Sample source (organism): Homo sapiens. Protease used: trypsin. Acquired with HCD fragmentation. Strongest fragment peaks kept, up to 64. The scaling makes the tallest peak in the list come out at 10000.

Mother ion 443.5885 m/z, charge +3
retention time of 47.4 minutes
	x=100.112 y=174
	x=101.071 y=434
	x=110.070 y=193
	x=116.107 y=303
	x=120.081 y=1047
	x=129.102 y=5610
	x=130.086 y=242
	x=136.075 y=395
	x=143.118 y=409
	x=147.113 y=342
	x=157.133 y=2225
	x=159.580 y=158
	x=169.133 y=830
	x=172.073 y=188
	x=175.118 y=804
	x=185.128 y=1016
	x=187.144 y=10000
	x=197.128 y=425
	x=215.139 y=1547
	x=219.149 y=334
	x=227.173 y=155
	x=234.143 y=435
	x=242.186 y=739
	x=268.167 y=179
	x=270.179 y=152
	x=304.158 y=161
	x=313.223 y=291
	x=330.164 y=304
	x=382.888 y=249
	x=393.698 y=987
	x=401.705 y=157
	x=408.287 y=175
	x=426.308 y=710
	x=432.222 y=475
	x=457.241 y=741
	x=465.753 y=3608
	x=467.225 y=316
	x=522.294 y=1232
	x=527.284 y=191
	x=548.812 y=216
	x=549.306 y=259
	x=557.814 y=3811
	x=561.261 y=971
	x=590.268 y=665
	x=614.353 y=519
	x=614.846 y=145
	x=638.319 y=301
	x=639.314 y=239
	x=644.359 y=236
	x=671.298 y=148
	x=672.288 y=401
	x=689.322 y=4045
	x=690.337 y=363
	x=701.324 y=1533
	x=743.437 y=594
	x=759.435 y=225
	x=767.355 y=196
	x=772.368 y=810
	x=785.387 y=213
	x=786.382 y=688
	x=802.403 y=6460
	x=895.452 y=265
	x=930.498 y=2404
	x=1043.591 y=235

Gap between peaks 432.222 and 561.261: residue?
The residue mass of glutamate (E) is 129.043, which matches the gap of 129.039.

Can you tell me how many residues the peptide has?
Its length is 11 residues.

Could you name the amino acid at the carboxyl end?
R (arginine).

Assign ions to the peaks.
175.118 (y1), 304.158 (y2), 432.222 (y3), 561.261 (y4), 689.322 (y5), 802.403 (y6), 401.705 (y6(2+)), 930.498 (y7), 465.753 (y7(2+)), 1043.591 (y8), 522.294 (y8(2+)), 557.814 (y9(2+)), 614.353 (y10(2+)), 215.139 (b2), 672.288 (y5-17), 457.241 (y7-17(2+)), 548.812 (y9-18(2+)), 197.128 (b2-18), 268.167 (b3-18), 187.144 (a2), 157.133 (int LA-28), 185.128 (int LA), 242.186 (int LK), 313.223 (int ALK), 426.308 (int LALK), 101.071 (imm Q)

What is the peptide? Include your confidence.
TLALKLQEQER
Assignment confidence: very high

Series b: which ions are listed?
b2.